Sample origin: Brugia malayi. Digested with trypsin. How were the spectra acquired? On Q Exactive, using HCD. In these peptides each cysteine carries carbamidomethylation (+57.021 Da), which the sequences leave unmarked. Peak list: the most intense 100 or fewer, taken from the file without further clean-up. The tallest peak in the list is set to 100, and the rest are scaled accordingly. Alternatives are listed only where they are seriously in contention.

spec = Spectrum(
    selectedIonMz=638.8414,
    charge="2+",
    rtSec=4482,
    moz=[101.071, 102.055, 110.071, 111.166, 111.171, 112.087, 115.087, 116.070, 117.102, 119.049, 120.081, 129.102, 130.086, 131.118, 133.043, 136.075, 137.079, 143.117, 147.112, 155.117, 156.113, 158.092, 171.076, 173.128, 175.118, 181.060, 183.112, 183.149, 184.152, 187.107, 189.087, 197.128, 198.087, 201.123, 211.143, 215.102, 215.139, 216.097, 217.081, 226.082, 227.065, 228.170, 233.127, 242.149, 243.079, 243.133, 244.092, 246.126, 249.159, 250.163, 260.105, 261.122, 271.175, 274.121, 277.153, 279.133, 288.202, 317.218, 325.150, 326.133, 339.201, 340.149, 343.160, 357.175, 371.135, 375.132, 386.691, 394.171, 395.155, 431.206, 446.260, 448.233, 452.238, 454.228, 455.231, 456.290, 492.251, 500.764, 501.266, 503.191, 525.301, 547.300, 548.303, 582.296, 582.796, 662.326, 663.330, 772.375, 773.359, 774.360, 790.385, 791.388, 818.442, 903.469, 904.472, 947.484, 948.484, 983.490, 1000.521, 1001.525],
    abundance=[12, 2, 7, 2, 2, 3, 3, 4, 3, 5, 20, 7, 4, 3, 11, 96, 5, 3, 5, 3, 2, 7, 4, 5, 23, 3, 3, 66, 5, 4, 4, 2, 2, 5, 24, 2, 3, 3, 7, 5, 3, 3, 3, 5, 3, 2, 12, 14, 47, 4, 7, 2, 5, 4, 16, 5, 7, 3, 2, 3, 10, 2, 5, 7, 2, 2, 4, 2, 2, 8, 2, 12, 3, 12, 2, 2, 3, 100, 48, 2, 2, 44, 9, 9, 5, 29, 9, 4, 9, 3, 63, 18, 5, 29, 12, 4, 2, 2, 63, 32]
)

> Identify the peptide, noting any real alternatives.
IYPLQDVCIR (confidence 99%)

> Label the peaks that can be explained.
175.118 y1, 288.202 y2, 448.233 y3, 547.300 y4, 662.326 y5, 790.385 y6, 903.469 y7, 452.238 y7²⁺, 1000.521 y8, 500.764 y8²⁺, 582.296 y9²⁺, 277.153 b2, 158.092 y1-NH3, 271.175 y2-NH3, 431.206 y3-NH3, 772.375 y6-H2O, 773.359 y6-NH3, 386.691 y6-H2O²⁺, 983.490 y8-NH3, 492.251 y8-NH3²⁺, 249.159 a2, 183.149 int. PL-CO, 187.107 int. DV-CO, 211.143 int. PL, 215.102 int. DV, 216.097 int. QD-CO, 233.127 int. YP-CO, 242.149 int. LQ, 244.092 int. QD, 246.126 int. CI-CO, 260.105 int. VC, 261.122 int. YP, 274.121 int. CI, 339.201 int. PLQ, 343.160 int. QDV, 357.175 int. LQD, 375.132 int. DVC, 454.228 int. PLQD, 503.191 int. QDVC, 101.071 imm. Q, 112.087 imm. R-NH3, 133.043 imm. C(cam), 136.075 imm. Y, 137.079 imm. Y iso1, 184.152 int. PL-CO iso1, 250.163 a2 iso1, 455.231 int. PLQD iso1, 501.266 y8²⁺ iso1, 548.303 y4 iso1, 582.796 y9²⁺ iso1, 663.330 y5 iso1, 774.360 y6-NH3 iso1, 791.388 y6 iso1, 904.472 y7 iso1, 1001.525 y8 iso1

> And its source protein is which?
Small ribosomal subunit protein eS1 (Bma-rps-1, A8PJ38), residues 201 to 210.

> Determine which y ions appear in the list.
y1, y2, y3, y4, y5, y6, y7, y8 and y9.

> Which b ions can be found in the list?
b2.